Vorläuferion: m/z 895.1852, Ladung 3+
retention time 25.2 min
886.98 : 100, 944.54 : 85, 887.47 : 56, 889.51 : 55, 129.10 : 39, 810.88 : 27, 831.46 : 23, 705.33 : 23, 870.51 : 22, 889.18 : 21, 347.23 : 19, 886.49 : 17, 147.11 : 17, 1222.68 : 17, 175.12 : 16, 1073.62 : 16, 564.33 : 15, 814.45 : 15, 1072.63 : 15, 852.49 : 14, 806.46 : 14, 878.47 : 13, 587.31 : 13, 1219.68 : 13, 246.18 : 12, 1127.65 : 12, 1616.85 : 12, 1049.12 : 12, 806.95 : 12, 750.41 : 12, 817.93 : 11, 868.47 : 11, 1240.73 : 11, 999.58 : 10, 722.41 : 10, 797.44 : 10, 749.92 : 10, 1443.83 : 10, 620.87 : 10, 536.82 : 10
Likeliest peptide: KGESGKVTLQVISNGLKPAQTTVTVK, probability 90%
PTMs: none; Elemental formula: C117H207N33O38; Error: +2.2 ppm; Explained intensity: 55%; Backbone bonds with an ion: 11 of 25; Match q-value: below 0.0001; Taxon: Akkermansia muciniphila
Peak annotations: 147.11 = y1, 246.18 = y2, 347.23 = y3, 944.54 = y9, 1072.63 = y10, 536.82 = y10^2+, 1443.83 = y14, 722.41 = y14^2+, 999.58 = y19^2+, 1049.12 = y20^2+, 852.49 = y25^3+, 587.31 = b6, 1127.65 = b11, 564.33 = b11^2+, 1240.73 = b12, 620.87 = b12^2+, 749.92 = b15^2+, 806.46 = b16^2+, 870.51 = b17^2+, 1219.68 = b24^2+, 129.10 = y1-18, 889.18 = p-18^3+, 889.51 = p-17^3+, 750.41 = b15^2+ M+1

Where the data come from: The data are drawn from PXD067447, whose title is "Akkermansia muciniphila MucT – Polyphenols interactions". This one is from Akkermansia muciniphila ATCC BAA-835. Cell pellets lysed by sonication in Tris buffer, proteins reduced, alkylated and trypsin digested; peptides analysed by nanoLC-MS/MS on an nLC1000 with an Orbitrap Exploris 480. Conditions of this sample: strain: MucT (ATCC BAA-835); material: cells; medium: basal medium; treatment: vehicle control; time: 21 h. Digestion: trypsin. Acquisition details: instrument Orbitrap Exploris 480, fragmentation HCD.